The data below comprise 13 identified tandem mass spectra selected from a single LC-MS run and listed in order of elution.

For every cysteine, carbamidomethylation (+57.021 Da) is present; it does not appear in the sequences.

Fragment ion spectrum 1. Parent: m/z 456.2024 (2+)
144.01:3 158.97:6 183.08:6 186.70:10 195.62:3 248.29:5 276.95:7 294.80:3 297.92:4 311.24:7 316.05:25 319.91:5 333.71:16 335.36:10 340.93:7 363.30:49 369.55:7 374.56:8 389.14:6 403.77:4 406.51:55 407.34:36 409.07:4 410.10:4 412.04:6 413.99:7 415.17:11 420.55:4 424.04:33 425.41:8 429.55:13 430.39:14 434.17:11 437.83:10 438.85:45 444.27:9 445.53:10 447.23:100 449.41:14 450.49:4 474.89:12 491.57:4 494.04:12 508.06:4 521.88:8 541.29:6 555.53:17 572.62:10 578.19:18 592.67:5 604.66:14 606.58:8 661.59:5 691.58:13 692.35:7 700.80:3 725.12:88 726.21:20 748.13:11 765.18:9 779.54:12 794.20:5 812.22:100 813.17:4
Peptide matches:
1) VSM(+15.99)ENGMK - near certain, 99%
Backbone bonds with an ion: 4 of 7 | Organism: Trichococcus patagoniensis
Peak labels:
144.01 3 n/a
158.97 6 a2
183.08 6 n/a
186.70 10 n/a
195.62 3 n/a
248.29 5 n/a
276.95 7 n/a
294.80 3 n/a
297.92 4 n/a
311.24 7 n/a
316.05 25 b3-H2O
319.91 5 n/a
333.71 16 n/a
335.36 10 n/a
340.93 7 n/a
363.30 49 y6++
369.55 7 n/a
374.56 8 n/a
389.14 6 n/a
403.77 4 n/a
406.51 55 y7++
407.34 36 n/a
409.07 4 n/a
410.10 4 n/a
412.04 6 n/a
413.99 7 n/a
415.17 11 n/a
420.55 4 n/a
424.04 33 n/a
425.41 8 n/a
429.55 13 n/a
430.39 14 n/a
434.17 11 n/a
437.83 10 n/a
438.85 45 n/a
444.27 9 n/a
445.53 10 n/a
447.23 100 precursor-H2O++
449.41 14 n/a
450.49 4 n/a
474.89 12 n/a
491.57 4 n/a
494.04 12 n/a
508.06 4 n/a
521.88 8 n/a
541.29 6 n/a
555.53 17 n/a
572.62 10 n/a
578.19 18 y5
592.67 5 n/a
604.66 14 n/a
606.58 8 n/a
661.59 5 n/a
691.58 13 n/a
692.35 7 n/a
700.80 3 n/a
725.12 88 y6
726.21 20 y6 M+1
748.13 11 b7-NH3
765.18 9 b7
779.54 12 n/a
794.20 5 y7-H2O
812.22 100 y7
813.17 4 y7 M+1

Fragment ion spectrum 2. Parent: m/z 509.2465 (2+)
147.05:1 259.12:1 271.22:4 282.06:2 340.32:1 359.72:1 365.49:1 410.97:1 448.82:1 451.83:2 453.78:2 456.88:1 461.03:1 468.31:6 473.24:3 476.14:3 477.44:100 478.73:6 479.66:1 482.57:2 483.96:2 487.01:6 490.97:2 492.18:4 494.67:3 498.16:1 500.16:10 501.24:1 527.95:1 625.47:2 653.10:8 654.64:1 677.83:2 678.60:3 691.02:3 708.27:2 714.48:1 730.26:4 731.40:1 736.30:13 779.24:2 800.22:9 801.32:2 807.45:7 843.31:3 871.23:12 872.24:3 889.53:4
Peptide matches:
1) MRTTYM(+15.99)AK - near certain, 99%
Backbone bonds with an ion: 4 of 7 | Organism: Trichococcus patagoniensis
Peak labels:
147.05 1 n/a
259.12 1 n/a
271.22 4 n/a
282.06 2 n/a
340.32 1 n/a
359.72 1 n/a
365.49 1 n/a
410.97 1 n/a
448.82 1 n/a
451.83 2 n/a
453.78 2 n/a
456.88 1 n/a
461.03 1 n/a
468.31 6 n/a
473.24 3 b4-NH3
476.14 3 n/a
477.44 100 n/a
478.73 6 n/a
479.66 1 n/a
482.57 2 n/a
483.96 2 n/a
487.01 6 n/a
490.97 2 n/a
492.18 4 n/a
494.67 3 n/a
498.16 1 n/a
500.16 10 precursor-H2O++
501.24 1 n/a
527.95 1 n/a
625.47 2 n/a
653.10 8 b5
654.64 1 n/a
677.83 2 n/a
678.60 3 n/a
691.02 3 n/a
708.27 2 n/a
714.48 1 n/a
730.26 4 y6
731.40 1 y6 M+1
736.30 13 n/a
779.24 2 n/a
800.22 9 b6
801.32 2 b6 M+1
807.45 7 n/a
843.31 3 a7
871.23 12 b7
872.24 3 b7 M+1
889.53 4 n/a

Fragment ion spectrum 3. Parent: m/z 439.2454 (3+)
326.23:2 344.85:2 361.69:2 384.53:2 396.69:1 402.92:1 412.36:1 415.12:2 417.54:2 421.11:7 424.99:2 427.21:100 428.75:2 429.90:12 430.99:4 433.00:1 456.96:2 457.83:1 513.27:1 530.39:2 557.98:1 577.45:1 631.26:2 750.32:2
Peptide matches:
1) EVKPSSGTVQVGK - very likely, 90%
Backbone bonds with an ion: 0 of 12 | Organism: Trichococcus patagoniensis
Peak labels: nothing assigned

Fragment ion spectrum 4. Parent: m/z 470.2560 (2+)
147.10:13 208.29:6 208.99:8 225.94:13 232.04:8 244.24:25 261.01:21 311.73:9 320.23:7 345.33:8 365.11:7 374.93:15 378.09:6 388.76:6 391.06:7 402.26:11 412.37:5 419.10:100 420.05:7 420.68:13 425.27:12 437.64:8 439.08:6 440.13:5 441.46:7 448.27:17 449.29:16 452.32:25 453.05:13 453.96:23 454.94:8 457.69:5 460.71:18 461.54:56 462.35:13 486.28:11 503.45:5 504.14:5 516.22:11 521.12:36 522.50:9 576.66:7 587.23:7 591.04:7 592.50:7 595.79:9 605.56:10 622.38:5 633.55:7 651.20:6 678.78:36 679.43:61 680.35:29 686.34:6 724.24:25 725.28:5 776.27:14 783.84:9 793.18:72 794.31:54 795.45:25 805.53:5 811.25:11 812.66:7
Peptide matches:
1) RYVPYNK - near certain, 99%
Backbone bonds with an ion: 5 of 6 | Organism: Trichococcus patagoniensis
Peak labels:
147.10 13 y1
208.29 6 n/a
208.99 8 n/a
225.94 13 n/a
232.04 8 n/a
244.24 25 n/a
261.01 21 y2
311.73 9 n/a
320.23 7 b2
345.33 8 n/a
365.11 7 n/a
374.93 15 n/a
378.09 6 n/a
388.76 6 n/a
391.06 7 a3
402.26 11 b3-NH3
412.37 5 n/a
419.10 100 b3
420.05 7 b3 M+1
420.68 13 n/a
425.27 12 n/a
437.64 8 n/a
439.08 6 n/a
440.13 5 n/a
441.46 7 n/a
448.27 17 n/a
449.29 16 n/a
452.32 25 n/a
453.05 13 n/a
453.96 23 n/a
454.94 8 n/a
457.69 5 n/a
460.71 18 n/a
461.54 56 precursor-H2O++
462.35 13 n/a
486.28 11 n/a
503.45 5 n/a
504.14 5 y4-NH3
516.22 11 b4
521.12 36 y4
522.50 9 n/a
576.66 7 n/a
587.23 7 n/a
591.04 7 n/a
592.50 7 n/a
595.79 9 n/a
605.56 10 n/a
622.38 5 n/a
633.55 7 n/a
651.20 6 a5
678.78 36 n/a
679.43 61 b5
680.35 29 b5 M+1
686.34 6 n/a
724.24 25 n/a
725.28 5 n/a
776.27 14 b6-NH3
783.84 9 n/a
793.18 72 b6
794.31 54 n/a
795.45 25 n/a
805.53 5 n/a
811.25 11 n/a
812.66 7 n/a

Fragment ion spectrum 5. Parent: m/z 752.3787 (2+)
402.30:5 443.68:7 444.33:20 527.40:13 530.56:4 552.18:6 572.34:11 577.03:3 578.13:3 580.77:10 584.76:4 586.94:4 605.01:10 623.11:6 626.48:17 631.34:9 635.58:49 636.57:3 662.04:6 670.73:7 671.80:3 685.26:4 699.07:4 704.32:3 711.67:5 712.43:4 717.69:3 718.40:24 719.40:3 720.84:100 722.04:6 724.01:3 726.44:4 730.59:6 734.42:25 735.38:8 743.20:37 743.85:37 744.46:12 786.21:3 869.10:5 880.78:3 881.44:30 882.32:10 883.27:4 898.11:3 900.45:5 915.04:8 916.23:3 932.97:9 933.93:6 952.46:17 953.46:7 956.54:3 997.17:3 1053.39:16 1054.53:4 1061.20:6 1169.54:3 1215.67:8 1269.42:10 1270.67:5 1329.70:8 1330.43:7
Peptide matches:
1) YATDTAYSTKLNR - near certain, 99%
Backbone bonds with an ion: 10 of 12 | Organism: Trichococcus patagoniensis
Peak labels:
402.30 5 y3
443.68 7 n/a
444.33 20 n/a
527.40 13 y9++
530.56 4 n/a
552.18 6 b5
572.34 11 n/a
577.03 3 n/a
578.13 3 n/a
580.77 10 n/a
584.76 4 y10++
586.94 4 n/a
605.01 10 n/a
623.11 6 b6
626.48 17 y11-H2O++
631.34 9 y5
635.58 49 y11++
636.57 3 n/a
662.04 6 n/a
670.73 7 n/a
671.80 3 n/a
685.26 4 n/a
699.07 4 n/a
704.32 3 n/a
711.67 5 n/a
712.43 4 n/a
717.69 3 n/a
718.40 24 y6
719.40 3 y6 M+1
720.84 100 n/a
722.04 6 n/a
724.01 3 n/a
726.44 4 n/a
730.59 6 n/a
734.42 25 n/a
735.38 8 n/a
743.20 37 precursor-H2O++
743.85 37 n/a
744.46 12 n/a
786.21 3 b7
869.10 5 n/a
880.78 3 n/a
881.44 30 y7
882.32 10 y7 M+1
883.27 4 n/a
898.11 3 n/a
900.45 5 n/a
915.04 8 n/a
916.23 3 n/a
932.97 9 n/a
933.93 6 n/a
952.46 17 y8
953.46 7 y8 M+1
956.54 3 n/a
997.17 3 n/a
1053.39 16 y9
1054.53 4 y9 M+1
1061.20 6 n/a
1169.54 3 n/a
1215.67 8 b11
1269.42 10 y11
1270.67 5 n/a
1329.70 8 b12
1330.43 7 n/a

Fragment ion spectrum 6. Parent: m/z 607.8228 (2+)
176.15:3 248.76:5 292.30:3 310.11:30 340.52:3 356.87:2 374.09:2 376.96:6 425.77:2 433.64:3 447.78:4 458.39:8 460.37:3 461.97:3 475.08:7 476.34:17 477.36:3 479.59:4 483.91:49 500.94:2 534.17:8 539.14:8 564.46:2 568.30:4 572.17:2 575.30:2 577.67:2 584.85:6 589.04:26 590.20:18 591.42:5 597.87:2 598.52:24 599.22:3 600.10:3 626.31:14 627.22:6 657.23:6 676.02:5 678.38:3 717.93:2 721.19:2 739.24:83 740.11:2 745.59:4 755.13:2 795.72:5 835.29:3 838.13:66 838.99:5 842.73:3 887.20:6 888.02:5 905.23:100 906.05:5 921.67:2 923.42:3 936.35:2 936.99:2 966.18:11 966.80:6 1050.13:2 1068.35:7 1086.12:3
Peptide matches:
1) FTKVISNDYK - near certain, 99%
Backbone bonds with an ion: 8 of 9 | Organism: Trichococcus patagoniensis
Peak labels:
176.15 3 n/a
248.76 5 n/a
292.30 3 n/a
310.11 30 y2
340.52 3 n/a
356.87 2 n/a
374.09 2 n/a
376.96 6 b3
425.77 2 n/a
433.64 3 n/a
447.78 4 n/a
458.39 8 n/a
460.37 3 n/a
461.97 3 n/a
475.08 7 n/a
476.34 17 b4
477.36 3 b4 M+1
479.59 4 n/a
483.91 49 y8++
500.94 2 n/a
534.17 8 y9++
539.14 8 y4
564.46 2 n/a
568.30 4 n/a
572.17 2 b5-NH3
575.30 2 n/a
577.67 2 n/a
584.85 6 n/a
589.04 26 b5
590.20 18 n/a
591.42 5 n/a
597.87 2 n/a
598.52 24 precursor-H2O++
599.22 3 n/a
600.10 3 n/a
626.31 14 y5
627.22 6 y5 M+1
657.23 6 n/a
676.02 5 n/a
678.38 3 n/a
717.93 2 n/a
721.19 2 y6-H2O
739.24 83 y6
740.11 2 y6 M+1
745.59 4 n/a
755.13 2 n/a
795.72 5 n/a
835.29 3 n/a
838.13 66 y7
838.99 5 y7 M+1
842.73 3 n/a
887.20 6 b8-H2O
888.02 5 n/a
905.23 100 b8
906.05 5 b8 M+1
921.67 2 n/a
923.42 3 n/a
936.35 2 n/a
936.99 2 n/a
966.18 11 y8
966.80 6 n/a
1050.13 2 n/a
1068.35 7 b9
1086.12 3 n/a

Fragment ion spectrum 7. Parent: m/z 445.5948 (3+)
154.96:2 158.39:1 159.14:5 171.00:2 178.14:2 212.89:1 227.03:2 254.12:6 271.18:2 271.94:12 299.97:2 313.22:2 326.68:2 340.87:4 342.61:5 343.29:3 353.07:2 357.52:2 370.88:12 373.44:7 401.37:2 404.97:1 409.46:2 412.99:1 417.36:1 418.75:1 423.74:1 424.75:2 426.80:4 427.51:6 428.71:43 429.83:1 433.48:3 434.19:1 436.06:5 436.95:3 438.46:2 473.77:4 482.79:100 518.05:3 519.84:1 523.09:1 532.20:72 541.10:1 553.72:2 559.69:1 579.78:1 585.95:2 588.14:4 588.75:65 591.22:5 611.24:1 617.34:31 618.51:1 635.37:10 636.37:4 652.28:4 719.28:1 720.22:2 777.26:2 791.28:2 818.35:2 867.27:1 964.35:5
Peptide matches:
1) TGLVPSKSGVYVK - near certain, 99%
Backbone bonds with an ion: 5 of 12
Peak labels:
154.96 2 n/a
158.39 1 n/a
159.14 5 n/a
171.00 2 n/a
178.14 2 n/a
212.89 1 n/a
227.03 2 n/a
254.12 6 b3-H2O
271.18 2 n/a
271.94 12 b3
299.97 2 n/a
313.22 2 n/a
326.68 2 y6++
340.87 4 n/a
342.61 5 n/a
343.29 3 n/a
353.07 2 n/a
357.52 2 n/a
370.88 12 b4
373.44 7 n/a
401.37 2 n/a
404.97 1 n/a
409.46 2 n/a
412.99 1 n/a
417.36 1 n/a
418.75 1 n/a
423.74 1 n/a
424.75 2 n/a
426.80 4 n/a
427.51 6 n/a
428.71 43 n/a
429.83 1 n/a
433.48 3 n/a
434.19 1 n/a
436.06 5 n/a
436.95 3 n/a
438.46 2 n/a
473.77 4 y9-H2O++
482.79 100 y9++
518.05 3 n/a
519.84 1 n/a
523.09 1 n/a
532.20 72 y10++
541.10 1 n/a
553.72 2 n/a
559.69 1 n/a
579.78 1 n/a
585.95 2 n/a
588.14 4 n/a
588.75 65 y11++
591.22 5 n/a
611.24 1 n/a
617.34 31 y12++
618.51 1 n/a
635.37 10 y6-NH3
636.37 4 y6-NH3 M+1
652.28 4 y6
719.28 1 n/a
720.22 2 n/a
777.26 2 n/a
791.28 2 n/a
818.35 2 n/a
867.27 1 n/a
964.35 5 y9

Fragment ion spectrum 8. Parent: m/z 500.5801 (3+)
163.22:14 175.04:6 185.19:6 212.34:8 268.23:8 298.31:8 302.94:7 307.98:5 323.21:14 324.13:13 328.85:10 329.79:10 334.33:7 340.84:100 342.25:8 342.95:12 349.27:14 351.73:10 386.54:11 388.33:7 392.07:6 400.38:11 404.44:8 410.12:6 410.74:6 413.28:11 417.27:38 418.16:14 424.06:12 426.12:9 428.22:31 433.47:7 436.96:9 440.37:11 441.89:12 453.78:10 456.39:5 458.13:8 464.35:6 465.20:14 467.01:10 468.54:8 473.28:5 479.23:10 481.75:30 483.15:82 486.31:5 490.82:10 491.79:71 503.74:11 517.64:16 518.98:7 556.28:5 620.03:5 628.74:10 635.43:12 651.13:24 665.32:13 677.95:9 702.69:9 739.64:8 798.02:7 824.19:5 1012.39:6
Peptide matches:
1) VVGDM(+15.99)ALYM(+15.99)VQNK - near certain, 98%
Backbone bonds with an ion: 6 of 12 | Organism: Trichococcus patagoniensis
Peak labels:
163.22 14 n/a
175.04 6 n/a
185.19 6 n/a
212.34 8 n/a
268.23 8 n/a
298.31 8 n/a
302.94 7 n/a
307.98 5 n/a
323.21 14 n/a
324.13 13 n/a
328.85 10 n/a
329.79 10 n/a
334.33 7 n/a
340.84 100 n/a
342.25 8 n/a
342.95 12 b7-H2O++
349.27 14 n/a
351.73 10 b7++
386.54 11 n/a
388.33 7 n/a
392.07 6 n/a
400.38 11 n/a
404.44 8 n/a
410.12 6 n/a
410.74 6 n/a
413.28 11 n/a
417.27 38 n/a
418.16 14 n/a
424.06 12 n/a
426.12 9 n/a
428.22 31 n/a
433.47 7 b8++
436.96 9 n/a
440.37 11 n/a
441.89 12 n/a
453.78 10 n/a
456.39 5 y7++
458.13 8 n/a
464.35 6 n/a
465.20 14 n/a
467.01 10 n/a
468.54 8 n/a
473.28 5 n/a
479.23 10 n/a
481.75 30 n/a
483.15 82 n/a
486.31 5 n/a
490.82 10 n/a
491.79 71 y8++
503.74 11 n/a
517.64 16 n/a
518.98 7 n/a
556.28 5 n/a
620.03 5 n/a
628.74 10 n/a
635.43 12 y5
651.13 24 y11++
665.32 13 n/a
677.95 9 n/a
702.69 9 n/a
739.64 8 n/a
798.02 7 n/a
824.19 5 n/a
1012.39 6 b9

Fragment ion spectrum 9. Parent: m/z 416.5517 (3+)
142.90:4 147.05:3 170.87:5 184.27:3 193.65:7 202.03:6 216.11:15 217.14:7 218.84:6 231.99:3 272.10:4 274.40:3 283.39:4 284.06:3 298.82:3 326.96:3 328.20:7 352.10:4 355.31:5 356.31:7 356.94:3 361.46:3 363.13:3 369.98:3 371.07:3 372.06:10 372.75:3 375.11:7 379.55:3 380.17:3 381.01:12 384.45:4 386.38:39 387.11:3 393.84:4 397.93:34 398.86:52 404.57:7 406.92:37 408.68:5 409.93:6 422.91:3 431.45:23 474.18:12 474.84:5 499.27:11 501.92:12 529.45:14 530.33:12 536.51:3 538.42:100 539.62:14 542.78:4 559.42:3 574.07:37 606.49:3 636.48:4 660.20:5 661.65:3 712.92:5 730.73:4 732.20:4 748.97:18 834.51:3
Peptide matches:
1) ESFGNTLIPNR - very likely, 90%
Backbone bonds with an ion: 2 of 10 | Organism: Trichococcus patagoniensis
Peak labels:
142.90 4 n/a
147.05 3 n/a
170.87 5 n/a
184.27 3 n/a
193.65 7 n/a
202.03 6 n/a
216.11 15 n/a
217.14 7 n/a
218.84 6 n/a
231.99 3 n/a
272.10 4 n/a
274.40 3 n/a
283.39 4 n/a
284.06 3 n/a
298.82 3 n/a
326.96 3 n/a
328.20 7 n/a
352.10 4 n/a
355.31 5 n/a
356.31 7 n/a
356.94 3 n/a
361.46 3 n/a
363.13 3 n/a
369.98 3 n/a
371.07 3 n/a
372.06 10 n/a
372.75 3 n/a
375.11 7 n/a
379.55 3 n/a
380.17 3 n/a
381.01 12 n/a
384.45 4 n/a
386.38 39 y3
387.11 3 n/a
393.84 4 n/a
397.93 34 n/a
398.86 52 n/a
404.57 7 n/a
406.92 37 n/a
408.68 5 n/a
409.93 6 n/a
422.91 3 n/a
431.45 23 n/a
474.18 12 n/a
474.84 5 n/a
499.27 11 y4
501.92 12 n/a
529.45 14 n/a
530.33 12 n/a
536.51 3 n/a
538.42 100 n/a
539.62 14 n/a
542.78 4 n/a
559.42 3 n/a
574.07 37 n/a
606.49 3 n/a
636.48 4 n/a
660.20 5 n/a
661.65 3 n/a
712.92 5 n/a
730.73 4 n/a
732.20 4 n/a
748.97 18 n/a
834.51 3 n/a

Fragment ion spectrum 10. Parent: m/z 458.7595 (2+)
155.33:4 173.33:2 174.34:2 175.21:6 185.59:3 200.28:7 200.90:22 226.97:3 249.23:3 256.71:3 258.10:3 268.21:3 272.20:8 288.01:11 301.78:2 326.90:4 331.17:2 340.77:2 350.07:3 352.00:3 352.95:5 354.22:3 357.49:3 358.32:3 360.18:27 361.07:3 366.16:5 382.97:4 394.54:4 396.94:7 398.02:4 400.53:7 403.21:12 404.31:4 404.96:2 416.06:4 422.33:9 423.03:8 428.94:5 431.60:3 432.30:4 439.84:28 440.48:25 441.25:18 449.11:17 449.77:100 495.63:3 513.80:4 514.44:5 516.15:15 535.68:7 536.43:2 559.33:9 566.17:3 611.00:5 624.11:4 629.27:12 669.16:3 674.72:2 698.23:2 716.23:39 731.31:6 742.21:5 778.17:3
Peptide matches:
1) AESLIDIR - near certain, 99%
Backbone bonds with an ion: 4 of 7 | Organism: Trichococcus patagoniensis
Peak labels:
155.33 4 n/a
173.33 2 n/a
174.34 2 n/a
175.21 6 n/a
185.59 3 n/a
200.28 7 n/a
200.90 22 b2
226.97 3 n/a
249.23 3 n/a
256.71 3 n/a
258.10 3 n/a
268.21 3 n/a
272.20 8 n/a
288.01 11 b3 or y2
301.78 2 n/a
326.90 4 n/a
331.17 2 n/a
340.77 2 n/a
350.07 3 n/a
352.00 3 n/a
352.95 5 n/a
354.22 3 n/a
357.49 3 n/a
358.32 3 n/a
360.18 27 n/a
361.07 3 n/a
366.16 5 n/a
382.97 4 n/a
394.54 4 n/a
396.94 7 n/a
398.02 4 n/a
400.53 7 n/a
403.21 12 y3
404.31 4 y3 M+1
404.96 2 n/a
416.06 4 n/a
422.33 9 n/a
423.03 8 n/a
428.94 5 n/a
431.60 3 n/a
432.30 4 n/a
439.84 28 n/a
440.48 25 n/a
441.25 18 n/a
449.11 17 n/a
449.77 100 precursor-H2O++
495.63 3 n/a
513.80 4 n/a
514.44 5 n/a
516.15 15 y4
535.68 7 n/a
536.43 2 n/a
559.33 9 n/a
566.17 3 n/a
611.00 5 n/a
624.11 4 n/a
629.27 12 y5 or b6
669.16 3 n/a
674.72 2 n/a
698.23 2 n/a
716.23 39 y6
731.31 6 n/a
742.21 5 b7
778.17 3 n/a

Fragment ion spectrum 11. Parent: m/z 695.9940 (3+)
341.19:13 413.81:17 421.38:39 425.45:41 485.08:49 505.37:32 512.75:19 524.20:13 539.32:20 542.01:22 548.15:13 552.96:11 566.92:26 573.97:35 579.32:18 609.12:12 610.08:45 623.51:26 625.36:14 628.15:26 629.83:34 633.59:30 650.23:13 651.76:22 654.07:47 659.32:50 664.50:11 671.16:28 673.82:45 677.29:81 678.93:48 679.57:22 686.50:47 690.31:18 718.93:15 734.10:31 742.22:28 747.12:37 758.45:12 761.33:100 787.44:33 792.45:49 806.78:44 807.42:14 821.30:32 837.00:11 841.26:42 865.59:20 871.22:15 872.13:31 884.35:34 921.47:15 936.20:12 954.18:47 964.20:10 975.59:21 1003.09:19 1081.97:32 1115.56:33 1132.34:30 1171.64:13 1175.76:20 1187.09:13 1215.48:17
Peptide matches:
1) M(+15.99)M(+15.99)GDGFAVIPADGNIYSPAK - very likely, 90%
Backbone bonds with an ion: 8 of 19 | Organism: Trichococcus patagoniensis
Peak labels:
341.19 13 n/a
413.81 17 n/a
421.38 39 n/a
425.45 41 n/a
485.08 49 n/a
505.37 32 n/a
512.75 19 n/a
524.20 13 b5
539.32 20 n/a
542.01 22 n/a
548.15 13 y5-NH3
552.96 11 b11-H2O++
566.92 26 y11++
573.97 35 n/a
579.32 18 n/a
609.12 12 n/a
610.08 45 n/a
623.51 26 y12++
625.36 14 n/a
628.15 26 n/a
629.83 34 n/a
633.59 30 n/a
650.23 13 n/a
651.76 22 n/a
654.07 47 n/a
659.32 50 n/a
664.50 11 n/a
671.16 28 b6
673.82 45 n/a
677.29 81 n/a
678.93 48 n/a
679.57 22 n/a
686.50 47 n/a
690.31 18 precursor-H2O+++
718.93 15 n/a
734.10 31 n/a
742.22 28 b7
747.12 37 n/a
758.45 12 n/a
761.33 100 b15++
787.44 33 n/a
792.45 49 y7
806.78 44 n/a
807.42 14 n/a
821.30 32 n/a
837.00 11 n/a
841.26 42 b8
865.59 20 n/a
871.22 15 n/a
872.13 31 n/a
884.35 34 n/a
921.47 15 n/a
936.20 12 n/a
954.18 47 b9
964.20 10 y9
975.59 21 n/a
1003.09 19 n/a
1081.97 32 n/a
1115.56 33 n/a
1132.34 30 y11
1171.64 13 n/a
1175.76 20 n/a
1187.09 13 n/a
1215.48 17 n/a

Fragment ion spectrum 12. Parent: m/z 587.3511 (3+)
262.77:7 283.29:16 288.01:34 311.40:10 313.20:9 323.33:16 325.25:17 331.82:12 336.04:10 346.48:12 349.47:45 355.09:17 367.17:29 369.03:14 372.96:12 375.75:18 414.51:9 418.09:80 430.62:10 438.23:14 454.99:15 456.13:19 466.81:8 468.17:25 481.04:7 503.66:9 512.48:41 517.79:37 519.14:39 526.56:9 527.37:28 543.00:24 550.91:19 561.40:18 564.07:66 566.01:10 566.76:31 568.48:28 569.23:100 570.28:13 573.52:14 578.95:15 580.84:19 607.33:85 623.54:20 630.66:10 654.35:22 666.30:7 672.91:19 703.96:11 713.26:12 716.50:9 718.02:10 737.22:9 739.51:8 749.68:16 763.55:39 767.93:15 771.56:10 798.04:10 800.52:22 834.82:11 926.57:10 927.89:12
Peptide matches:
1) SFTFITKTPPAPVLLK - very likely, 90%
Backbone bonds with an ion: 5 of 15 | Organism: Trichococcus patagoniensis
Peak labels:
262.77 7 n/a
283.29 16 n/a
288.01 34 n/a
311.40 10 n/a
313.20 9 n/a
323.33 16 n/a
325.25 17 n/a
331.82 12 n/a
336.04 10 b3
346.48 12 n/a
349.47 45 n/a
355.09 17 n/a
367.17 29 n/a
369.03 14 n/a
372.96 12 n/a
375.75 18 n/a
414.51 9 n/a
418.09 80 y8++
430.62 10 n/a
438.23 14 n/a
454.99 15 n/a
456.13 19 n/a
466.81 8 n/a
468.17 25 n/a
481.04 7 n/a
503.66 9 n/a
512.48 41 b9++
517.79 37 n/a
519.14 39 n/a
526.56 9 n/a
527.37 28 n/a
543.00 24 n/a
550.91 19 n/a
561.40 18 n/a
564.07 66 n/a
566.01 10 n/a
566.76 31 n/a
568.48 28 n/a
569.23 100 y5
570.28 13 y5 M+1
573.52 14 n/a
578.95 15 n/a
580.84 19 n/a
607.33 85 n/a
623.54 20 n/a
630.66 10 n/a
654.35 22 n/a
666.30 7 n/a
672.91 19 n/a
703.96 11 n/a
713.26 12 y13++
716.50 9 n/a
718.02 10 n/a
737.22 9 n/a
739.51 8 n/a
749.68 16 n/a
763.55 39 y14++
767.93 15 n/a
771.56 10 n/a
798.04 10 n/a
800.52 22 n/a
834.82 11 n/a
926.57 10 b8
927.89 12 n/a

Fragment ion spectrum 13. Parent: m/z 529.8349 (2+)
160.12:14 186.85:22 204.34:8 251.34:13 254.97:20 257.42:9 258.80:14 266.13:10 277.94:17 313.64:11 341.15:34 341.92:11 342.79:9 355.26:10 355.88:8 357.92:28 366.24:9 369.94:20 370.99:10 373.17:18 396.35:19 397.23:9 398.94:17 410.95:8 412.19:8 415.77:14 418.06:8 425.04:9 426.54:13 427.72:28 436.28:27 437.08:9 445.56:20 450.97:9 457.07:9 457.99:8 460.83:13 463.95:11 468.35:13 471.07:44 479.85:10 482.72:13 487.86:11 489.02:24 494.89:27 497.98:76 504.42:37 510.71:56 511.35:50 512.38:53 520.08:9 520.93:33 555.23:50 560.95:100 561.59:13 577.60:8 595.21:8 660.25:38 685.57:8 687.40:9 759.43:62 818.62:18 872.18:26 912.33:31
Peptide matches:
1) SVIVVGPFLK - near certain, 99%
Backbone bonds with an ion: 6 of 9 | Organism: Trichococcus patagoniensis
Peak labels:
160.12 14 n/a
186.85 22 b2
204.34 8 n/a
251.34 13 n/a
254.97 20 n/a
257.42 9 n/a
258.80 14 n/a
266.13 10 n/a
277.94 17 n/a
313.64 11 n/a
341.15 34 n/a
341.92 11 n/a
342.79 9 n/a
355.26 10 n/a
355.88 8 n/a
357.92 28 n/a
366.24 9 n/a
369.94 20 n/a
370.99 10 n/a
373.17 18 n/a
396.35 19 n/a
397.23 9 n/a
398.94 17 b4
410.95 8 n/a
412.19 8 n/a
415.77 14 n/a
418.06 8 n/a
425.04 9 n/a
426.54 13 n/a
427.72 28 n/a
436.28 27 n/a
437.08 9 n/a
445.56 20 n/a
450.97 9 n/a
457.07 9 n/a
457.99 8 n/a
460.83 13 n/a
463.95 11 n/a
468.35 13 n/a
471.07 44 n/a
479.85 10 n/a
482.72 13 n/a
487.86 11 n/a
489.02 24 n/a
494.89 27 n/a
497.98 76 b5
504.42 37 n/a
510.71 56 n/a
511.35 50 n/a
512.38 53 n/a
520.08 9 n/a
520.93 33 precursor-H2O++
555.23 50 b6
560.95 100 y5
561.59 13 n/a
577.60 8 n/a
595.21 8 n/a
660.25 38 y6
685.57 8 n/a
687.40 9 n/a
759.43 62 y7
818.62 18 n/a
872.18 26 y8
912.33 31 b9

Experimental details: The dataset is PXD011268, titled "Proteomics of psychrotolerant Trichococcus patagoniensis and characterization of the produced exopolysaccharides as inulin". The sample comes from Trichococcus patagoniensis. Cells lysed by French press; 40 µg protein run briefly on SDS gel, Coomassie stained, reduced and carbamidomethylated, cut into 4 slices, in-gel trypsin digestion; nanoLC–LTQ-Orbitrap XL MS/MS. Recorded for this sample: strain: DSM 18806T; material: cells; treatment: growth at 30 °C; extract: French press lysate, in-gel tryptic digest; fraction: gel slice d. The proteins had been digested by trypsin. Fragmented by CID. Fragment masses are of low resolution, good to about 0.5 m/z.